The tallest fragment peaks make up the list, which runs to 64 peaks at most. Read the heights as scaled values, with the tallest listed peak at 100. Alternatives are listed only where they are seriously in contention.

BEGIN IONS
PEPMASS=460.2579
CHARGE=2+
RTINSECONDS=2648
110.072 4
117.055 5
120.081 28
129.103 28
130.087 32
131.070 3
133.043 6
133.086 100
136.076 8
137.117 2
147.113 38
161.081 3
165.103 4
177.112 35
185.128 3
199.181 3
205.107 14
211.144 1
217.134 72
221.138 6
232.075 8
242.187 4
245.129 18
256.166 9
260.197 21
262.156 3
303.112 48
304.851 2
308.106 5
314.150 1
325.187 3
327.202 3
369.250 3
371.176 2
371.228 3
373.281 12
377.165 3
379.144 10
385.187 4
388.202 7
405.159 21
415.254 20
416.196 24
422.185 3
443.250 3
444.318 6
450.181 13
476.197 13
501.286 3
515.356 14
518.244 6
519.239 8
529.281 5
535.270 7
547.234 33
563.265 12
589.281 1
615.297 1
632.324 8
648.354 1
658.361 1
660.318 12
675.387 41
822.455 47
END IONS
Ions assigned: imm. F at 120.081, y1-H2O at 129.103, y1-NH3 at 130.087, imm. C(cam) at 133.043, y1 at 147.113, internal-AL at 185.128, a2 at 217.134, internal-C[Carbamidomethyl]A at 232.075, y2-H2O at 242.187, b2 at 245.129, internal-AAL at 256.166, y2 at 260.197, internal-C[Carbamidomethyl]AA at 303.112, internal-FC[Carbamidomethyl] at 308.106, internal-AALL at 369.250, y3 at 373.281, a3 at 377.165, internal-FC[Carbamidomethyl]A at 379.144, b3 at 405.159, internal-C[Carbamidomethyl]AAL at 416.196, y4 at 444.318, internal-FC[Carbamidomethyl]AA at 450.181, b4 at 476.197, y5 at 515.356, a5 at 519.239, b5 at 547.234, a6 at 632.324, y6-NH3 at 658.361, b6 at 660.318, y6 at 675.387, y7 at 822.455
Best candidate: PFC[Carbamidomethyl]AALLK (confidence 0.99)
Monoisotopic mass: 918.4997 Da
Error: +1.7 ppm
Protein: Cytoskeleton-associated protein 5 (CKAP5, Q14008)
Location: 439-446
Taxon: Homo sapiens
Neutral mass: 918.501 Da
Order not fixed by the main ion series: none

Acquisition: The sample was obtained from Homo sapiens. The digesting enzyme was trypsin. Ions fragmented via HCD.